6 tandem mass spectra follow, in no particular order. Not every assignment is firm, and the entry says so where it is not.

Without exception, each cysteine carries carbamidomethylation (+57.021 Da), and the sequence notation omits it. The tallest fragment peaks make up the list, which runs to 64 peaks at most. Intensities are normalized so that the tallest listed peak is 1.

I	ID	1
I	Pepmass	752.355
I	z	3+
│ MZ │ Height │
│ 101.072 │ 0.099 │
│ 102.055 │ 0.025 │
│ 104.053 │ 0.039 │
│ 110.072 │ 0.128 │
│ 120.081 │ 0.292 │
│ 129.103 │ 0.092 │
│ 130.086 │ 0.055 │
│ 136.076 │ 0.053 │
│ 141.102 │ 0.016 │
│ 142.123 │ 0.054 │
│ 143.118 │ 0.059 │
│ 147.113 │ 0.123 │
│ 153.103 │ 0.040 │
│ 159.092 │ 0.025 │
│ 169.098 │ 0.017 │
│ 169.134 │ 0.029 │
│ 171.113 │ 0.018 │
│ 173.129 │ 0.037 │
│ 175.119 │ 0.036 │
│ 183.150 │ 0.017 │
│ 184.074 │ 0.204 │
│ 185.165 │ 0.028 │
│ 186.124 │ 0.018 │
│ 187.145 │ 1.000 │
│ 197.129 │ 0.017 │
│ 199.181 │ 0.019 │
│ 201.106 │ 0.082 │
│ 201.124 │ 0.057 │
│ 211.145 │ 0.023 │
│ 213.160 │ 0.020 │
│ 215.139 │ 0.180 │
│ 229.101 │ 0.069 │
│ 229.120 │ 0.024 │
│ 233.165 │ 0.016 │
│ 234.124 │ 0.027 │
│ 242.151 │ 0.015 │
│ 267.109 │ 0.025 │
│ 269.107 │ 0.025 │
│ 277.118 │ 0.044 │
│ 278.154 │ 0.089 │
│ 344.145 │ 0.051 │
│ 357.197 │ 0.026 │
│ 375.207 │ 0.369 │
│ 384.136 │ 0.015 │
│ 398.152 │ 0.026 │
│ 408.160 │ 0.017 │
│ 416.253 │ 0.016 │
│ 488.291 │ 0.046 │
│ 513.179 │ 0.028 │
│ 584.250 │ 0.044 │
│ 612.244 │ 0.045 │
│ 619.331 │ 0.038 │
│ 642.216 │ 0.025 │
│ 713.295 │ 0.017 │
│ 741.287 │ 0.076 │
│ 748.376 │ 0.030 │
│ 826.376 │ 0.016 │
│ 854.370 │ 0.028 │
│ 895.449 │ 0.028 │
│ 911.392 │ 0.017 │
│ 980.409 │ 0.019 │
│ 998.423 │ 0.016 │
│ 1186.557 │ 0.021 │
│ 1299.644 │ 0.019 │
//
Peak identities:
y1 +K 147.113
y2 +M 278.154
y3 +P 375.207
y4 +L 488.291
y5 +M 619.331
y6 +E 748.376
y7 +F 895.449
y10 +GSF 1186.557
y11 +L 1299.644
b2 +TI 215.139
b7 826.376
y1-H2O 129.103
y1-NH3 130.086
y3-H2O 357.197
b2-H2O 197.129
a2 187.145
int. LG-CO 143.118
int. LG 171.113
int. LP-CO 183.150
int. IV-CO 185.165
int. PM-CO 201.106
int. VE-CO 201.124
int. LP 211.145
int. IV 213.160
int. PM 229.101
int. VE 229.120
int. HE 267.109
int. MH 269.107
int. FE 277.118
int. VED 344.145
int. DMH 384.136
int. MHE 398.152
int. FEM 408.160
int. EDMH 513.179
imm(E) 102.055
imm(M) 104.053
imm(H) 110.072
imm(F) 120.081
Match: TIVEDMHELGSFFEMLPMK isolated at M+1 (99%)
PTMs: none
Bond coverage: 11 of 18
Species: Neurospora crassa
Neutral mass: 2254.043 Da (M+1 peak)

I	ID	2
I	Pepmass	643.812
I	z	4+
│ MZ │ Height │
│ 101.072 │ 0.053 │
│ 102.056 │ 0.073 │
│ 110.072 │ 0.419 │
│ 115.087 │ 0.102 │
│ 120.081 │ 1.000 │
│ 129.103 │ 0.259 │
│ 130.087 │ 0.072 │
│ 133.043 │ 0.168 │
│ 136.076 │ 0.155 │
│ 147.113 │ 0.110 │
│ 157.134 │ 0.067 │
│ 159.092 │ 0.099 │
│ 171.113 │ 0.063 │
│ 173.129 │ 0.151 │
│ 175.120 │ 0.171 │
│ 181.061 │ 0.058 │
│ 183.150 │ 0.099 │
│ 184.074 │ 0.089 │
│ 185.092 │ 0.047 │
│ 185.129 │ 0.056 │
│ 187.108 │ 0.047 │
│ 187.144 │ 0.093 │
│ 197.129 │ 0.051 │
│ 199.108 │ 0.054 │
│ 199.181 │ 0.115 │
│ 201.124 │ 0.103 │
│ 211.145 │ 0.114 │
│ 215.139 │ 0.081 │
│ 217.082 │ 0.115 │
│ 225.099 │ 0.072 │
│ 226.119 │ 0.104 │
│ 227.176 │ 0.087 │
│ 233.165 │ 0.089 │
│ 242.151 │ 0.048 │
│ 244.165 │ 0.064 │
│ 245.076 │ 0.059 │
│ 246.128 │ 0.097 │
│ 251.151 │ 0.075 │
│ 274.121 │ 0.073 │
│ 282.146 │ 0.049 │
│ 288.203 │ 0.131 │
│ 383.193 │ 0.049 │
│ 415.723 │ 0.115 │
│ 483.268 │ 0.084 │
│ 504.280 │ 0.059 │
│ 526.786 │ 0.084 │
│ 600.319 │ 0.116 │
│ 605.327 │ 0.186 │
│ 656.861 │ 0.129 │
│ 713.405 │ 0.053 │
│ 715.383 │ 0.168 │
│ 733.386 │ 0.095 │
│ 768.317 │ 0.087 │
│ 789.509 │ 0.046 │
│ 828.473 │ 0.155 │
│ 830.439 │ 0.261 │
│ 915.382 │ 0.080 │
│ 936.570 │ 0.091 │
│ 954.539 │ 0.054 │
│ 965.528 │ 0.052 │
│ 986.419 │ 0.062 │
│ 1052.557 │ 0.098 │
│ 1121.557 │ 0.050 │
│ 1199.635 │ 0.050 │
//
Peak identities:
y1 +K 147.113
y6 715.383
y7 +L 828.473
y8 +H 965.528
y8^2 483.268
y9 +S 1052.557
y9^2 526.786
y10 +F 1199.635
y10^2 600.319
y11^2 +L 656.861
y12^2 +L 713.405
b2 +DE 245.076
b7 768.317
b8 +F 915.382
b9 +A 986.419
y1-H2O 129.103
y1-NH3 130.087
a2 217.082
int. GL 171.113
int. PS 185.092
int. LL-CO 199.181
int. SH 225.099
int. LL 227.176
int. CL-CO 246.128
int. LH 251.151
int. CL 274.121
imm(E) 102.056
imm(H) 110.072
imm(F) 120.081
imm(C(cam)) 133.043
Match: DEGLHTDFACLLFSHLNNRPSK isolated at M+1 (99%)
PTMs: only the fixed ones
Bond coverage: 12 of 21
Species: Neurospora crassa
Neutral mass: 2571.219 Da (M+1 peak)

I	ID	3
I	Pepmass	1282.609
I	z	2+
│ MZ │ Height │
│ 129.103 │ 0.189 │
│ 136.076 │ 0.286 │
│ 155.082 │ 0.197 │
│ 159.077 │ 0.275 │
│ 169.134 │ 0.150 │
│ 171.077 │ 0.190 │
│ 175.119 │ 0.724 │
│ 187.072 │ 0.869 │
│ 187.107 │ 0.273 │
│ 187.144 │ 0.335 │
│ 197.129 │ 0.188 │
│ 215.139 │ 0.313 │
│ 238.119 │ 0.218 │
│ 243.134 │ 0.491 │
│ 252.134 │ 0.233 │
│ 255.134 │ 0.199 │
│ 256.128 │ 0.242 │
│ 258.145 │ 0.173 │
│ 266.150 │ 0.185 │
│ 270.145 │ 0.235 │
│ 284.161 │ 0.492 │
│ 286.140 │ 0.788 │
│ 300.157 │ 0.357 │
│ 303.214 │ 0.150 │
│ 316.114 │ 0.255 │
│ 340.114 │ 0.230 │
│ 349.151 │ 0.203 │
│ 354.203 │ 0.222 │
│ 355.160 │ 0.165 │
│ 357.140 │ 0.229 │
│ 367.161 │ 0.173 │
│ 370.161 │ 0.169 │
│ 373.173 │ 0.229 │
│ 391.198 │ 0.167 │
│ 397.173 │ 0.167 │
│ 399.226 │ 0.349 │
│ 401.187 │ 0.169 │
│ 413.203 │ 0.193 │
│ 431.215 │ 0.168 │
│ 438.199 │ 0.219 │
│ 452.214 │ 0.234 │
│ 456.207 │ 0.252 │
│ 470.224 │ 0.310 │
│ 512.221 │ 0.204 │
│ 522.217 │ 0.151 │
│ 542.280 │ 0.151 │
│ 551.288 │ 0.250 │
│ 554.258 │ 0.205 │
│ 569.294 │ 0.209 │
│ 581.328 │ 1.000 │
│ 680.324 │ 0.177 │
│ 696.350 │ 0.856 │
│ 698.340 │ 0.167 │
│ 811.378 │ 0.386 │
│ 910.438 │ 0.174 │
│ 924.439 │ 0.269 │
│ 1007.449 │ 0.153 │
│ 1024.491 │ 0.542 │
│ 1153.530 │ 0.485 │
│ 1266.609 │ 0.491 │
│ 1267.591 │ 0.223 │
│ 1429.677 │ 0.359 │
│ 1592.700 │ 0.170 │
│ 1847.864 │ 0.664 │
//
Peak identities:
y1 +R 175.119
y2 +K 303.214
y4 +MF 581.328
y5 +D 696.350
y6 +D 811.378
y7 +V 910.438
y8 +N 1024.491
y9 +E 1153.530
y10 +L 1266.609
y11 +Y 1429.677
y15 1847.864
y15^2 924.439
b2 +GE 187.072
b3 +V 286.140
b4 +S 373.173
b4-H2O 355.160
b5-H2O 456.207
b6-H2O 569.294
b7-H2O 698.340
a2 159.077
a3 258.145
int. PG 155.082
int. VS 187.107
int. TL-CO 187.144
int. TL-H2O 197.129
int. TL 215.139
int. PGT-H2O 238.119
int. LE 243.134
int. PGT 256.128
int. STLE 431.215
imm(Y) 136.076
Match: GEVSTLEPGTYYLENVDDMFKR isolated at M+1 (99%)
PTMs: none
Bond coverage: 14 of 21
Species: Neurospora crassa
Neutral mass: 2563.203 Da (M+1 peak)

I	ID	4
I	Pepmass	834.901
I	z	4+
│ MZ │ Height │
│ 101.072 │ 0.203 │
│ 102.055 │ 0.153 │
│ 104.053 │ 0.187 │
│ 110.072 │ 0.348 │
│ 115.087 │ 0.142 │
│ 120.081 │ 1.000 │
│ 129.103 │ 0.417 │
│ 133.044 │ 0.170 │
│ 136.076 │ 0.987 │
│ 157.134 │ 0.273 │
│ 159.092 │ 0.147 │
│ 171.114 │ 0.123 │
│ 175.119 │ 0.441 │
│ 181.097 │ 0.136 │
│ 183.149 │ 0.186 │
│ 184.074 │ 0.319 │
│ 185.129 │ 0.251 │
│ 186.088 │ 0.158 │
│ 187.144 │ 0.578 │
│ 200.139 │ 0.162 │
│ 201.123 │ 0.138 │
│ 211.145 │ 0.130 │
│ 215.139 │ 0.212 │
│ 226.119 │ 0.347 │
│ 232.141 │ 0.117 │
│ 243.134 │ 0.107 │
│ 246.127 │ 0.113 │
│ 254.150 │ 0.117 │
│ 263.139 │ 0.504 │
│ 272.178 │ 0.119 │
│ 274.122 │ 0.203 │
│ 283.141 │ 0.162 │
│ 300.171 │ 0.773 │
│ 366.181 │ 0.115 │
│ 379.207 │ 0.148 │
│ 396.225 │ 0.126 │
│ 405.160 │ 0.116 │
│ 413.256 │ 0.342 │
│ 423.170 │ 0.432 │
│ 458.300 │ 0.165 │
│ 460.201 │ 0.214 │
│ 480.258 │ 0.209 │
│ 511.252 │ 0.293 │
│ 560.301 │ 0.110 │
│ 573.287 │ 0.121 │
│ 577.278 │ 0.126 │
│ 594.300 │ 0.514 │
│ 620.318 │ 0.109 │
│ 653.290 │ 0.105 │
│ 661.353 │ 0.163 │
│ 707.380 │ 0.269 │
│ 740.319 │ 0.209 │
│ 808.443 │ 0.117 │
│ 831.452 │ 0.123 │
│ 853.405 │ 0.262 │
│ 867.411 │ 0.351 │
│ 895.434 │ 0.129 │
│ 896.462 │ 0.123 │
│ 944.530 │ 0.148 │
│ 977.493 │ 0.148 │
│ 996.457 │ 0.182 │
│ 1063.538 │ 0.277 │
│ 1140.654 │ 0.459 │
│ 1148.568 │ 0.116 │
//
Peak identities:
y1 +R 175.119
y2 +G 232.141
y3 +F 379.207
y4 +T 480.258
y5 +N 594.300
y6 +L 707.380
y7 +C 867.411
y8 +E 996.457
b2 +LA 185.129
b8 808.443
y5-NH3 577.278
a2 157.134
int. PQG 283.141
int. PQGI 396.225
int. PQGID 511.252
imm(Q) 101.072
imm(E) 102.055
imm(H) 110.072
imm(F) 120.081
imm(C(cam)) 133.044
imm(Y) 136.076
Match: LAPQGIDIYYEN(+0.98)VGGEHLDAALECLNTFGR (50%); LAPQGIDIYYENVGGEHLDAALECLNTFGR isolated at M+1 (30%); LAPQ(+0.98)GIDIYYENVGGEHLDAALECLNTFGR (5%)
Species: Neurospora crassa
Neutral mass: 3335.575 Da

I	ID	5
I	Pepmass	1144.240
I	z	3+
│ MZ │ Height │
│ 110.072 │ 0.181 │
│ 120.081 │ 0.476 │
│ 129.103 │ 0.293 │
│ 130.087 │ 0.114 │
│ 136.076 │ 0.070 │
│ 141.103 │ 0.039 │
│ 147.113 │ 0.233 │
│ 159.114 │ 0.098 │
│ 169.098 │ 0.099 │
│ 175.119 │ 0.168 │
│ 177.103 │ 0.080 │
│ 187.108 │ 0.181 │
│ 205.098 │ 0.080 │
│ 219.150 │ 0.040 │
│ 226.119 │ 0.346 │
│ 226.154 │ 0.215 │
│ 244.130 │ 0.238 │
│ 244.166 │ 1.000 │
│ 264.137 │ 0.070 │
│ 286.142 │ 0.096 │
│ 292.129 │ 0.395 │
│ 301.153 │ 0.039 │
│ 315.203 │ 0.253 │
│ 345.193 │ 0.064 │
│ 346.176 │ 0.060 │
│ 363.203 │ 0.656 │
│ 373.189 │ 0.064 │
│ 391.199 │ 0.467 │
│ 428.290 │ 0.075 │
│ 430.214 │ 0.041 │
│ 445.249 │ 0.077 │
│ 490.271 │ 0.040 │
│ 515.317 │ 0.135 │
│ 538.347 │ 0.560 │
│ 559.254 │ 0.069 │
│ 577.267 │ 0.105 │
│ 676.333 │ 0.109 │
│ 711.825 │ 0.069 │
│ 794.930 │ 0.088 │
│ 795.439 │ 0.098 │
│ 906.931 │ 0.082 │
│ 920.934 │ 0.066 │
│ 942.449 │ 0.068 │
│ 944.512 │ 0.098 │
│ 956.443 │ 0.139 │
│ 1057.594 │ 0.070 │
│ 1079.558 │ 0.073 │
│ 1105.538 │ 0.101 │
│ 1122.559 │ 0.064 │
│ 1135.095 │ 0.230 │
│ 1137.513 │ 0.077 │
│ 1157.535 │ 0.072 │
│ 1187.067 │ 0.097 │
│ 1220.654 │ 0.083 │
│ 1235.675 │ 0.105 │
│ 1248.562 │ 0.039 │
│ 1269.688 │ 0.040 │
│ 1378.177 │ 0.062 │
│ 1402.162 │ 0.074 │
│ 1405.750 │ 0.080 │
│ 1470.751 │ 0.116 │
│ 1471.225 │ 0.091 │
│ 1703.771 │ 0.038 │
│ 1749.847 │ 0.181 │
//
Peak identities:
y1 +K 147.113
y2 +P 244.166
y3 +A 315.203
y4 +L 428.290
y5 +S 515.317
y9 944.512
y10 +L 1057.594
y11 +Y 1220.654
y13 +GQ 1405.750
y15^2 +AL 795.439
y27^2 1470.751
b2 +VS 187.108
b3 +G 244.130
b4 +F 391.199
b5 +V 490.271
b7 +GE 676.333
b16 1703.771
b17^2 +H 920.934
b18^2 +A 956.443
b21^2 +LGQ 1105.538
b22^2 +Y 1187.067
y1-H2O 129.103
y1-NH3 130.087
y2-H2O 226.154
b2-H2O 169.098
b3-H2O 226.119
b4-H2O 373.189
a2 159.114
a4 363.203
int. GF-CO 177.103
int. GF 205.098
int. QY-CO 264.137
int. VGE 286.142
int. QY 292.129
int. LMNA 430.214
imm(H) 110.072
imm(F) 120.081
imm(Y) 136.076
Match: VSGFVGEVLDEERDGNHALGQYLMNALSLAPK isolated at M+1 (98%)
PTMs: none
Bond coverage: 17 of 31
Species: Neurospora crassa
Neutral mass: 3429.698 Da (M+1 peak)

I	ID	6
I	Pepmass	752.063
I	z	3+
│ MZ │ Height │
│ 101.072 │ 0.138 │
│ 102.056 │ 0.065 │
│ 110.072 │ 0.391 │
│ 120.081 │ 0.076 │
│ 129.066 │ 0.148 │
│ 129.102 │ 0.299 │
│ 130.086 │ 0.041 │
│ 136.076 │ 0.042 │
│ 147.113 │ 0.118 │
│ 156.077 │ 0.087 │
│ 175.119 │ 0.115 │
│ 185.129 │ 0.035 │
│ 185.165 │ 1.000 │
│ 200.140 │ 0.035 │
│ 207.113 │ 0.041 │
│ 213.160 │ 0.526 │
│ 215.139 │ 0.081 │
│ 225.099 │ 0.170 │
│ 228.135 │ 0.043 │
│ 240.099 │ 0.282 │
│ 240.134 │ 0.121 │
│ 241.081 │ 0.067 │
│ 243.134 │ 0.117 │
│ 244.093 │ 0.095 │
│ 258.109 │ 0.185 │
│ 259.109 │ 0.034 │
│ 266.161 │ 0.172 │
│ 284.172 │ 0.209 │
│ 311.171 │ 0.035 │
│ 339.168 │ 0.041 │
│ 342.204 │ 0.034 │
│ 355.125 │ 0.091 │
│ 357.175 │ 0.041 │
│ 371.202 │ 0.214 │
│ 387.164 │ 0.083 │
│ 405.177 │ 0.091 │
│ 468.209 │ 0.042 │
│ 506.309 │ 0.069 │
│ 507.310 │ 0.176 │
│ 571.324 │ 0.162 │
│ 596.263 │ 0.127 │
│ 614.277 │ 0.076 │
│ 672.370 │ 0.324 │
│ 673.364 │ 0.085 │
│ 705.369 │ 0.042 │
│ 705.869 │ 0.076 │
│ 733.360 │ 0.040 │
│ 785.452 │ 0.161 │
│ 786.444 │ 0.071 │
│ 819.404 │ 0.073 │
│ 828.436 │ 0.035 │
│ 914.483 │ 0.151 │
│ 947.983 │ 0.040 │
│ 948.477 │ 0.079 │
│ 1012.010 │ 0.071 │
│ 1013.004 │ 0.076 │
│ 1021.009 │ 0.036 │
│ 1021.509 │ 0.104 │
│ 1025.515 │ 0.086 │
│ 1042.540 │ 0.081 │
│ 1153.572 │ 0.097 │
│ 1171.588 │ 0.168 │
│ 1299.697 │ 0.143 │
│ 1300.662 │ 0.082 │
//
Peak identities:
y1 +K 147.113
y2 +H 284.172
y3 +S 371.202
y5 +SL 571.324
y6 +T 672.370
y7 +I 785.452
y8 +E 914.483
y9 +Q 1042.540
y10 +E 1171.588
y11 +K 1299.697
y17^2 1021.009
b2 +VL 213.160
b3 +E 342.204
y1-H2O 129.102
y1-NH3 130.086
y2-H2O 266.161
y9-NH3 1025.515
y10-H2O 1153.572
y12-H2O^2 705.369
y12-NH3^2 705.869
y16-NH3^2 947.983
y17-H2O^2 1012.010
a2 185.165
int. NL-CO 200.140
int. IT 215.139
int. SH 225.099
int. NL 228.135
int. EQ-H2O 240.099
int. LE 243.134
int. EN 244.093
int. EQ 258.109
int. ENL-H2O 339.168
int. ENL 357.175
imm(Q) 101.072
imm(E) 102.056
imm(H) 110.072
y16-NH3^2 iso1 948.477
y17^2 iso1 1021.509
Match: VLEQENLQKEQEITSLSHK isolated at M+1 (45%); VLEQEN(+0.98)LQKEQEITSLSHK (40%); VLEQENLQ(+0.98)KEQEITSLSHK (10%)
Species: Neurospora crassa
Neutral mass: 2253.167 Da (M+1 peak)

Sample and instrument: Sample source (organism): Neurospora crassa. Sample details: strain: FGSC 2489; genotype: wild type; medium: Vogel's salts, pre-grown on 2% sucrose; treatment: D-galacturonic acid + L-rhamnose; dose: 1 mM each; time: 2 minute. Proteolysis was carried out with trypsin. For these measurements the instrument was Q Exactive.